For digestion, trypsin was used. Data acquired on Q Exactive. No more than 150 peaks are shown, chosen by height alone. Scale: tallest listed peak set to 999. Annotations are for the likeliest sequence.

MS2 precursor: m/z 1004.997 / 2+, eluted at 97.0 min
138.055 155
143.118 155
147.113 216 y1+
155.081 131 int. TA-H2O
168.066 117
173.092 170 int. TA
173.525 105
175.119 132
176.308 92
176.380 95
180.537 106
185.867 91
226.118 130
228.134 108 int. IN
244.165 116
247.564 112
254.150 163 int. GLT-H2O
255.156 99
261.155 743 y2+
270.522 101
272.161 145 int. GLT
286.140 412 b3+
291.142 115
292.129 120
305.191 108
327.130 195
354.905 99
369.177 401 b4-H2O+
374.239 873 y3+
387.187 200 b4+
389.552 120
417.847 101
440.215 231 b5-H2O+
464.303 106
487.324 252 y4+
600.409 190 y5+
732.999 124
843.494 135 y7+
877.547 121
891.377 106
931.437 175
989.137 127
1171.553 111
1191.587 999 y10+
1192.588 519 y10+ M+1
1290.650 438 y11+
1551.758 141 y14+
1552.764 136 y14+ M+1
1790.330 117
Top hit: DGLTAGGFVGC[+57.0215]MNELIINK
Conf.: 0.99
Explained intensity: 66%
Residues the ladder does not order: D1-L3, G6-F8, G10-M12, N13-E14